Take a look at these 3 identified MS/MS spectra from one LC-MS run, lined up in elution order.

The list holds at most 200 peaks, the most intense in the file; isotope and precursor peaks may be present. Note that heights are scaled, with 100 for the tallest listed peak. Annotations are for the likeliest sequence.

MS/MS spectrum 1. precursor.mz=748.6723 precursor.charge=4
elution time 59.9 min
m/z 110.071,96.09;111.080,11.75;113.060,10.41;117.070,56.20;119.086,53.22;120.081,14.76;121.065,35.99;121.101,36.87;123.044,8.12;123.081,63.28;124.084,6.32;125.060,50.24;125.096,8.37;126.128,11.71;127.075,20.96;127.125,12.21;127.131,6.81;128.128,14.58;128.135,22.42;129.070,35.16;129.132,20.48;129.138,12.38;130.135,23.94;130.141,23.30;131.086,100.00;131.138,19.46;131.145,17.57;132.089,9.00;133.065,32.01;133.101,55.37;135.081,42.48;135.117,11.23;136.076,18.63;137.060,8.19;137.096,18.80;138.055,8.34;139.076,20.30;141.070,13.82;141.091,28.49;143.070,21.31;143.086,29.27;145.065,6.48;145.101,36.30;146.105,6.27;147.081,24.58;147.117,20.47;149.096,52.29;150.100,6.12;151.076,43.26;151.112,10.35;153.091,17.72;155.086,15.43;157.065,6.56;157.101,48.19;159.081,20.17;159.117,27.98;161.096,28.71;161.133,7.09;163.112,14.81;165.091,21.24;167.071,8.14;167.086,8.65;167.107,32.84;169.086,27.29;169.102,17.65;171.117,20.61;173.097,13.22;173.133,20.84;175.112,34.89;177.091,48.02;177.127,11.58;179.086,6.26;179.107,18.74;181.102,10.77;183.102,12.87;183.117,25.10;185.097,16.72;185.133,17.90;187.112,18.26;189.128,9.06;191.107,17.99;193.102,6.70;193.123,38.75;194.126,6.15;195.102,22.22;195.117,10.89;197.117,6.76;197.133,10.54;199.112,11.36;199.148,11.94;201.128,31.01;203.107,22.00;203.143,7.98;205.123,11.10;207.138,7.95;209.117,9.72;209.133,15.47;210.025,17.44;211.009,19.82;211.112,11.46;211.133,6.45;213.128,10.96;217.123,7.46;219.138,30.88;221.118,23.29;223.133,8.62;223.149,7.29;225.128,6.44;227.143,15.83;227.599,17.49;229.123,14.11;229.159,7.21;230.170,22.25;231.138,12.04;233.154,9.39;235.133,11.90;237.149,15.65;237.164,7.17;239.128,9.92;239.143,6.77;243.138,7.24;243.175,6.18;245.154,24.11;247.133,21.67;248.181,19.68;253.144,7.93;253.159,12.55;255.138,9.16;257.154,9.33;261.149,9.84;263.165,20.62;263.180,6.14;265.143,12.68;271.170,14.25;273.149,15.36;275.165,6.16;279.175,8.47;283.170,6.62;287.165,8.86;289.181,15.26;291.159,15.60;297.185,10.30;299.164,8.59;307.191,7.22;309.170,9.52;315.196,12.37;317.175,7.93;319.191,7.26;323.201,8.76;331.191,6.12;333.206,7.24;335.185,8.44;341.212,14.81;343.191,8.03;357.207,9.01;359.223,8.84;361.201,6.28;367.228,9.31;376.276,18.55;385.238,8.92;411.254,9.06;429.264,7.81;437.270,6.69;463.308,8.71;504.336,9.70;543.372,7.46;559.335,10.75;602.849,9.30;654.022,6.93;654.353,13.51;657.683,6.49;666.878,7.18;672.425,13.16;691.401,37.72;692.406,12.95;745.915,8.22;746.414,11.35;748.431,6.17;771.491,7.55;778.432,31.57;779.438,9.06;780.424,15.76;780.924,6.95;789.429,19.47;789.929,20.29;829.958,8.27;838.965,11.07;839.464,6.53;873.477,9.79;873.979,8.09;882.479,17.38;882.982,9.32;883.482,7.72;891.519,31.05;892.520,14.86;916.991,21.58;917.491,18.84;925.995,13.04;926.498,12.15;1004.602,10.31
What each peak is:
| m/z | ion |
|---|---|
| 110.07 | imm. H |
| 120.08 | imm. F |
| 126.13 | tag reporter |
| 127.13 | tag reporter |
| 127.13 | tag reporter |
| 128.13 | tag reporter |
| 128.14 | tag reporter |
| 129.13 | tag reporter |
| 129.14 | tag reporter |
| 130.14 | tag reporter |
| 130.14 | tag reporter |
| 131.14 | tag reporter |
| 131.15 | tag reporter |
| 230.17 | tag ion |
| 376.28 | y1 |
| 463.31 | y2 |
| 559.34 | b8++ |
| 602.85 | b9++ |
| 666.88 | b11++ |
| 691.40 | y4 |
| 692.41 | y4 iso1 |
| 745.92 | b13++ |
| 746.41 | b13++ iso1 |
| 778.43 | y5 |
| 779.44 | y5 iso1 |
| 780.42 | b14-H2O++ |
| 780.92 | b14-H2O++ iso1 |
| 789.43 | b14++ |
| 789.93 | b14++ iso1 |
| 829.96 | b15-H2O++ |
| 838.97 | b15++ |
| 839.46 | b15++ iso1 |
| 873.48 | b16-H2O++ |
| 873.98 | b16-H2O++ iso1 |
| 882.48 | b16++ |
| 882.98 | b16++ iso1 |
| 883.48 | b16++ iso2 |
| 891.52 | y6 |
| 892.52 | y6 iso1 |
| 916.99 | b17-H2O++ |
| 917.49 | b17-H2O++ iso1 |
| 926.00 | b17++ |
| 926.50 | b17++ iso1 |
| 1004.60 | y7 |
Call: [TMT6plex]-DRVTIFGVSAGGTSVSSHILSPMSK[TMT6plex]
Assignment confidence: high
Matched intensity: 22%
Residues the ladder does not order: D1-V8, A10-G11, G12-T13, P22-M23

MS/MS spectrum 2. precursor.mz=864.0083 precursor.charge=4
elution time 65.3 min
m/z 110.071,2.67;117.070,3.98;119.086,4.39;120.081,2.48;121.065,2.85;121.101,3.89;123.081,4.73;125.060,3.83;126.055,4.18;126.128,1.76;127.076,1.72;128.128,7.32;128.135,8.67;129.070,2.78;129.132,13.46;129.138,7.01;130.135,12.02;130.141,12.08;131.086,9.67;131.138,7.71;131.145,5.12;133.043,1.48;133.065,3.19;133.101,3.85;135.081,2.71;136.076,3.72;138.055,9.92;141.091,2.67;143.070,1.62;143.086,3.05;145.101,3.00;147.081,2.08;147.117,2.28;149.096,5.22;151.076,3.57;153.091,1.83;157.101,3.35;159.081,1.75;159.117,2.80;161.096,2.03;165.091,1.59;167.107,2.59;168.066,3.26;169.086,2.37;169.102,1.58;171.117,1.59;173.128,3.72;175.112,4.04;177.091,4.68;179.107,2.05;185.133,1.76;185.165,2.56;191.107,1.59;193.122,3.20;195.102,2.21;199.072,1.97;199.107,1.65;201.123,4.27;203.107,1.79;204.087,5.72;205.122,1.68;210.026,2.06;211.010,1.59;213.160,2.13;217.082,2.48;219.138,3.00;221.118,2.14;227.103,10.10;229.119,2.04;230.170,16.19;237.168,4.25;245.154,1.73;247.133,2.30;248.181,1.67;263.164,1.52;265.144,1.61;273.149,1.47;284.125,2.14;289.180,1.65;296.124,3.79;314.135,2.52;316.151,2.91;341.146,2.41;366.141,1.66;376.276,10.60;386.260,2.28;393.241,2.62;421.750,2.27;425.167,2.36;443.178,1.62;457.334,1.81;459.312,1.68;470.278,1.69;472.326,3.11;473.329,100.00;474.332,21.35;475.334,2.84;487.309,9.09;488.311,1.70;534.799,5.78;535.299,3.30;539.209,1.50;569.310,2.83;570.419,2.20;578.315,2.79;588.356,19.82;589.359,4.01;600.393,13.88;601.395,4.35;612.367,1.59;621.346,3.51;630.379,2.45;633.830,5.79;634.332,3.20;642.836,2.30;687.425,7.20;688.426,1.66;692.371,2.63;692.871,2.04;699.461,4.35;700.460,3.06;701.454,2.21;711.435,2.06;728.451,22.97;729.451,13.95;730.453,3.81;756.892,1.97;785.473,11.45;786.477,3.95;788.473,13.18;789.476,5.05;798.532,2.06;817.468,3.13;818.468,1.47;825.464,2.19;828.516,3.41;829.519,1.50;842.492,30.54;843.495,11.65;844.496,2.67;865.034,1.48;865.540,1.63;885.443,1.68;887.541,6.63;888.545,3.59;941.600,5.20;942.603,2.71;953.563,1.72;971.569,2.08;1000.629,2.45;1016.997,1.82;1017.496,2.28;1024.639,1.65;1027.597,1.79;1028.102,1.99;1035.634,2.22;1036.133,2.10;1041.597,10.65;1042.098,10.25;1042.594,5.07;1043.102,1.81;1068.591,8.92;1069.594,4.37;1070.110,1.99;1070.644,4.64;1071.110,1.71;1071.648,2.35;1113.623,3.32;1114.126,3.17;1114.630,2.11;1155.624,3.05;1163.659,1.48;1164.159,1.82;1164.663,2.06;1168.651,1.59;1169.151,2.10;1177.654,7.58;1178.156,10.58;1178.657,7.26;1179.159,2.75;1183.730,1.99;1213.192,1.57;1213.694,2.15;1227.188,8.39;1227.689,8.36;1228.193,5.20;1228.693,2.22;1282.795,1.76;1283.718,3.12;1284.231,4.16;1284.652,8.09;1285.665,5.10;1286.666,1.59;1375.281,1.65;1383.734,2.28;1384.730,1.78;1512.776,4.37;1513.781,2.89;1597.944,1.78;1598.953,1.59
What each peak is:
| m/z | ion |
|---|---|
| 126.13 | tag reporter |
| 128.13 | tag reporter |
| 128.14 | tag reporter |
| 129.13 | tag reporter |
| 129.14 | tag reporter |
| 130.14 | tag reporter |
| 130.14 | tag reporter |
| 131.14 | tag reporter |
| 131.15 | tag reporter |
| 173.13 | VT-CO internal |
| 185.17 | VL-CO internal |
| 199.07 | ES-H2O internal |
| 199.11 | PE-CO internal |
| 201.12 | VT internal |
| 213.16 | VL internal |
| 217.08 | ES internal |
| 227.10 | PE internal |
| 229.12 | EV internal |
| 230.17 | tag ion |
| 237.17 | y2++ |
| 284.13 | GPE internal |
| 296.12 | PES-H2O internal |
| 314.14 | PES internal |
| 316.15 | SEV internal |
| 341.15 | GGPE internal |
| 376.28 | y1 |
| 443.18 | PESE internal |
| 457.33 | VK[TMT6plex] internal |
| 459.31 | a3 |
| 473.33 | y2 |
| 474.33 | y2 iso1 |
| 475.33 | y2 iso2 |
| 487.31 | b3 |
| 488.31 | b3 iso1 |
| 570.42 | IVK[TMT6plex] internal |
| 588.36 | y3 |
| 589.36 | y3 iso1 |
| 600.39 | b4 |
| 601.40 | b4 iso1 |
| 630.38 | K[TMT6plex]GSQ internal |
| 687.43 | y4 |
| 688.43 | y4 iso1 |
| 699.46 | EIVK[TMT6plex] internal |
| 700.46 | a5 |
| 728.45 | b5 |
| 729.45 | b5 iso1 |
| 730.45 | b5 iso2 |
| 785.47 | b6 |
| 786.48 | b6 iso1 |
| 788.47 | y5 |
| 789.48 | y5 iso1 |
| 825.46 | b7-NH3 |
| 842.49 | b7 |
| 843.50 | b7 iso1 |
| 844.50 | b7 iso2 |
| 887.54 | y6 |
| 888.55 | y6 iso1 |
| 1000.63 | y7 |
| 1035.63 | y15++ |
| 1036.13 | y15++ iso1 |
| 1041.60 | b16++ |
| 1042.10 | b16++ iso1 |
| 1042.59 | b16++ iso2 |
| 1043.10 | b16++ iso3 |
| 1068.59 | b9 |
| 1069.59 | b9 iso1 |
| 1070.11 | b17++ |
| 1113.62 | b18++ |
| 1114.13 | b18++ iso1 |
| 1114.63 | b18++ iso2 |
| 1155.62 | b10 |
| 1168.65 | b19-H2O++ |
| 1169.15 | b19-H2O++ iso1 |
| 1177.65 | b19++ |
| 1178.16 | b19++ iso1 |
| 1178.66 | b19++ iso2 |
| 1179.16 | b19++ iso3 |
| 1227.19 | b20++ |
| 1227.69 | b20++ iso1 |
| 1228.19 | b20++ iso2 |
| 1228.69 | b20++ iso3 |
| 1375.28 | b23-NH3++ |
| 1383.73 | b12 |
| 1384.73 | b12 iso1 |
| 1512.78 | b13 |
| 1513.78 | b13 iso1 |
Call: [TMT6plex]-TGVLQGGPESEVEIVK[TMT6plex]GSQVLVTVDPK[TMT6plex]
Assignment confidence: very high
Matched intensity: 66%
Residues the ladder does not order: T1-V3, P8-E9, E11-V12, I14-K16

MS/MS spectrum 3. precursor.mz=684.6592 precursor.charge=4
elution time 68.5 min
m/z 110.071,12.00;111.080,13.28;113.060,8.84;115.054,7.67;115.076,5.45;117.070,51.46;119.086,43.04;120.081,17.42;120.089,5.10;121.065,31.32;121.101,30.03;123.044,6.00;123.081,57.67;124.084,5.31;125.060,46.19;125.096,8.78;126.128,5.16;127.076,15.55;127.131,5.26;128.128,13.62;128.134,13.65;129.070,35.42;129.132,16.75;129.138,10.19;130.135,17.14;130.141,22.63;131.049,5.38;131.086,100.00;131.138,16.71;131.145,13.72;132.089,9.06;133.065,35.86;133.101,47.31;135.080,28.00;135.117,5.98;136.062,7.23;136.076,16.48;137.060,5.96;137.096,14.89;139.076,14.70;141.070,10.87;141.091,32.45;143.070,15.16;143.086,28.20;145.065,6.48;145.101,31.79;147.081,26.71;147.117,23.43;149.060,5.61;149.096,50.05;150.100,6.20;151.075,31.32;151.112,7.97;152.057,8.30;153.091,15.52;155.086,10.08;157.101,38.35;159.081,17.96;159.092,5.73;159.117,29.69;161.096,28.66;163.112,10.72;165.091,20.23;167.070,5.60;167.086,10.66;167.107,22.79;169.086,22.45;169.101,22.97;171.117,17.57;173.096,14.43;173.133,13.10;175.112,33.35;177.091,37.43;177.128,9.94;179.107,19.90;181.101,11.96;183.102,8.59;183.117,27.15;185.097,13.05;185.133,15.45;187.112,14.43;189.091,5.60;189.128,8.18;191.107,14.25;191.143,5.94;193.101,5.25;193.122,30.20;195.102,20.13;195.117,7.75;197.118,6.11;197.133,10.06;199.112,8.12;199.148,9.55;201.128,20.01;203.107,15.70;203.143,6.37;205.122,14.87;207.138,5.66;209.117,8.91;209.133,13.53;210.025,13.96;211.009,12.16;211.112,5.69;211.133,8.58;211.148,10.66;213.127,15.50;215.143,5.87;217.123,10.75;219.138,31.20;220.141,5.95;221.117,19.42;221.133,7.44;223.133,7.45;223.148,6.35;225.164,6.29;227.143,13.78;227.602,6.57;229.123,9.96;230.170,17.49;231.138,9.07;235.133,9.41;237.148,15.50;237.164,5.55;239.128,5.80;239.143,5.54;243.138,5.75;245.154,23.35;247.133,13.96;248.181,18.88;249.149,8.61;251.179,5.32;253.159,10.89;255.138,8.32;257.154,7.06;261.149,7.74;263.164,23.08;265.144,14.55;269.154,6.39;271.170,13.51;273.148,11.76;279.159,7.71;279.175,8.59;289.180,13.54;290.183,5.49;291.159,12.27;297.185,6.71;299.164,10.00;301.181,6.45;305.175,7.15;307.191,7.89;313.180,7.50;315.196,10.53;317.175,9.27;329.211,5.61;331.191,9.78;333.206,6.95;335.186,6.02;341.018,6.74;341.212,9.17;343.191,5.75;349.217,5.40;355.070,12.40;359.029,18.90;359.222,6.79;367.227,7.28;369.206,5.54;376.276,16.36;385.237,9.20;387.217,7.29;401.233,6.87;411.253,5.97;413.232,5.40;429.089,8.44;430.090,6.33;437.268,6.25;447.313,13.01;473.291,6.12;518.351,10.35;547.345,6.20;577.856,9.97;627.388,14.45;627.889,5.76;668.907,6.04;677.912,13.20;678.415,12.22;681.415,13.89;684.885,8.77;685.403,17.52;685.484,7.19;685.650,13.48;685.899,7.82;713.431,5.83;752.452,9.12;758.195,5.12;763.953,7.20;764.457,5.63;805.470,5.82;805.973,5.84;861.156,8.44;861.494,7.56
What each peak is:
| m/z | ion |
|---|---|
| 120.08 | imm. F |
| 126.13 | tag reporter |
| 127.13 | tag reporter |
| 128.13 | tag reporter |
| 128.13 | tag reporter |
| 129.13 | tag reporter |
| 129.14 | tag reporter |
| 130.14 | tag reporter |
| 130.14 | tag reporter |
| 131.14 | tag reporter |
| 131.15 | tag reporter |
| 136.08 | imm. Y |
| 230.17 | tag ion |
| 341.21 | y4++ |
| 376.28 | y1 |
| 447.31 | y2 |
| 518.35 | y3 |
| 577.86 | b6++ |
| 627.39 | b7++ |
| 627.89 | b7++ iso1 |
| 668.91 | b8-H2O++ |
| 677.91 | b8++ |
| 678.42 | b8++ iso1 |
| 681.42 | y4 |
| 713.43 | b9++ |
| 752.45 | y5 |
| 763.95 | b10++ |
| 764.46 | b10++ iso1 |
| 805.47 | b11-H2O++ |
| 805.97 | b11-H2O++ iso1 |
Call: [TMT6plex]-K[TMT6plex]GFSYLVTATTTVGVAYAAK[TMT6plex]
Assignment confidence: high
Matched intensity: 13%
Residues the ladder does not order: K1-L6, T11-V15

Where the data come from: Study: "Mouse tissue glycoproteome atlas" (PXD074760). Origin (species): Mus musculus. This study builds a tissue-resolved N-glycoproteome and proteome atlas of adult male and female C57BL/6N mice across 19 tissues to find sex-linked glycosylation differences. For each tissue, digests from five male and five female mice plus a pooled reference were TMT11plex-labelled, then analysed as HILIC-enriched glycopeptide and unenriched peptide fractions. Conditions of this sample: strain: C57BL/6N; material: small intestine; extract: glycopeptide enriched (ZIC-HILIC); sex: 5 male and 5 female mice plus pooled reference in one TMT set. Digest: trypsin. The measurements used Orbitrap Exploris 240 as the mass spectrometer and HCD for fragmentation.